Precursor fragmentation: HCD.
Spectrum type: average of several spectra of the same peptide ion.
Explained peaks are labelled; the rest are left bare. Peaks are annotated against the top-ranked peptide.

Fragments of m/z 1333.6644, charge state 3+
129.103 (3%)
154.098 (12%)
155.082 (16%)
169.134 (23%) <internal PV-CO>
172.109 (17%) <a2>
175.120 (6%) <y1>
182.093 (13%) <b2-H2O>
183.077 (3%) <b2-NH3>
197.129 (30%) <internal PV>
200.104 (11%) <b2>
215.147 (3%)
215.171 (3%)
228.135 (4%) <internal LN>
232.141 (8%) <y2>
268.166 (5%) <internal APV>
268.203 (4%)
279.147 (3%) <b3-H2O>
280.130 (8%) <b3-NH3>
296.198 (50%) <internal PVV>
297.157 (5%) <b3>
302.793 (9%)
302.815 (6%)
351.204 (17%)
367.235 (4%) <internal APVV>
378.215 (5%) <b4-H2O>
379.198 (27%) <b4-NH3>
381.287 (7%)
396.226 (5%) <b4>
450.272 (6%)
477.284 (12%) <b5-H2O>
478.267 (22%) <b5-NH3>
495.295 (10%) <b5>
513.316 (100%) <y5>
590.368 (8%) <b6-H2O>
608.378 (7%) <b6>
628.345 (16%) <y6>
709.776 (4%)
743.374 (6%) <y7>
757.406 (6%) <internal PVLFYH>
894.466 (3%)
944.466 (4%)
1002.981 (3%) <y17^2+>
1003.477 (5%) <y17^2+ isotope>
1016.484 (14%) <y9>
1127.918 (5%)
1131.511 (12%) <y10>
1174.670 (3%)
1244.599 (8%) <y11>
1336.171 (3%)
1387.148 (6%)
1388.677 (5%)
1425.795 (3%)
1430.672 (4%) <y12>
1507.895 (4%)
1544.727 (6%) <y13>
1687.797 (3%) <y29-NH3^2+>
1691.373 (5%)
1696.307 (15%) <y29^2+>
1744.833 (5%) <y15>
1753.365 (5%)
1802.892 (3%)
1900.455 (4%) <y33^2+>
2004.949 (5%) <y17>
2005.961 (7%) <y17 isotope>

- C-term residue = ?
  R = arginine.

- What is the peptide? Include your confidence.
  1. QAPVVIPVLFYHGEPSPYPYSLNWLDC[+57.0215]LDDPALGR, probability 99%